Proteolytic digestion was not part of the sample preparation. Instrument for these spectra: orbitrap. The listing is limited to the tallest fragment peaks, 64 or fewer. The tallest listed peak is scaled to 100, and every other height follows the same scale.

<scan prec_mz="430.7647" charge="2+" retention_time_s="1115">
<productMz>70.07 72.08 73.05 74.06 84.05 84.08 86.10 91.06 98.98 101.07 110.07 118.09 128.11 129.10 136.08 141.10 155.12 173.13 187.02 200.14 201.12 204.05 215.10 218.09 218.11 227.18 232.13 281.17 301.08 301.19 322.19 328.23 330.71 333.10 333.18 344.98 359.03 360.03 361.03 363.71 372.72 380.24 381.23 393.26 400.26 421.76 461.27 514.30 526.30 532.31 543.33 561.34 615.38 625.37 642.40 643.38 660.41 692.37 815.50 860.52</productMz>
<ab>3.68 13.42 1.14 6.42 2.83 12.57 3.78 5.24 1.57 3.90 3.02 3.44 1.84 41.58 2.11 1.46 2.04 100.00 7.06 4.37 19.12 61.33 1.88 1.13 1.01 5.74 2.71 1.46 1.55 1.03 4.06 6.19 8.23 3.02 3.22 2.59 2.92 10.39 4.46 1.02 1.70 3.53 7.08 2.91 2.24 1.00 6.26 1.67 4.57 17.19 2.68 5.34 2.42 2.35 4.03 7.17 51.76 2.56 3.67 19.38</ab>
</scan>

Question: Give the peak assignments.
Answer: 118.09 is y1, 232.13 is y2, 333.18 is y3, 461.27 is y4, 532.31 is y5, 660.41 is y6, 330.71 is y6^2, 380.24 is y7^2, 201.12 is b2, 400.26 is b4, 215.10 is y2-NH3, 514.30 is y5-H2O, 642.40 is y6-H2O, 643.38 is y6-NH3, 322.19 is y6-NH3^2, 363.71 is b7-NH3^2, 74.06 is a1, 173.13 is a2, 421.76 is prec-H2O^2, 860.52 is prec, 200.14 is int KA, 301.19 is int AKT, 328.23 is int KAK, 72.08 is imm V, 84.08 is imm K-NH3

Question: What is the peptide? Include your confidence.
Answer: TVKAKTNV 0.99

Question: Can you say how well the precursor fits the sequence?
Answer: Theoretical m/z 430.7636; mass error +2.5 ppm.

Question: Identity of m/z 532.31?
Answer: What appears at m/z 532.31 is y5, namely the last 5 residues (AKTNV), charge 1+.